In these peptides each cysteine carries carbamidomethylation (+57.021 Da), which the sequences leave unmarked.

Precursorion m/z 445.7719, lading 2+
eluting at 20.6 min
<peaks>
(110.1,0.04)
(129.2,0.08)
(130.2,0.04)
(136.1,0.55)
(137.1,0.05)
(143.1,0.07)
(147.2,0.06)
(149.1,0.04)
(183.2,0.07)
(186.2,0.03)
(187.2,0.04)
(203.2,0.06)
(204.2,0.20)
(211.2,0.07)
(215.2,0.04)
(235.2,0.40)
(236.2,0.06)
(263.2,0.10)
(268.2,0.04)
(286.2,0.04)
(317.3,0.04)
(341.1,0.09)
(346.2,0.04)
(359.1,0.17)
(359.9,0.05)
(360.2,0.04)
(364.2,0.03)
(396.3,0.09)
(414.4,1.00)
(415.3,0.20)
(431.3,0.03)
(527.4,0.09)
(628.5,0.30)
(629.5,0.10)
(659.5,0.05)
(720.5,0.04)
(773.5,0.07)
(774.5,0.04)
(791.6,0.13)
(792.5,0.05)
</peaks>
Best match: VYTIPLGK
Certainty: 99%
Modified residues: none | Theoretical neutral mass: 889.5273 Da | Error: +2.2 ppm | Matched intensity: 77% | Protein match: Large ribosomal subunit protein eL31 (rpl31e, A9A1I0) | Protein positions: 8-15 | Organism: Nitrosopumilus maritimus | Measured neutral mass: 889.529 Da | Residues whose order the peaks leave open: none
Fragment ions: 129.2 = y1-H2O, 136.1 = imm(Y), 147.2 = y1, 186.2 = y2-H2O, 187.2 = y2-NH3, 204.2 = y2, 235.2 = a2, 263.2 = b2, 317.3 = y3, 346.2 = b3-H2O, 364.2 = b3, 396.3 = y7++ or y4-H2O, 414.4 = y4, 415.3 = y4 M+1, 527.4 = y5, 628.5 = y6, 629.5 = y6 M+1, 659.5 = a6, 773.5 = y7-H2O, 791.6 = y7, 792.5 = y7 M+1

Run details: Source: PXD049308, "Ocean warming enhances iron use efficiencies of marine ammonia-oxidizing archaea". The sample under study is from Nitrosopumilus maritimus SCM1. The sample: strain: SCM1; material: whole cells; medium: trace metal clean medium with 1 mM ammonia. Protease used: trypsin. Analysis was carried out on Orbitrap Fusion. Fragment m/z values are accurate only to about 0.5.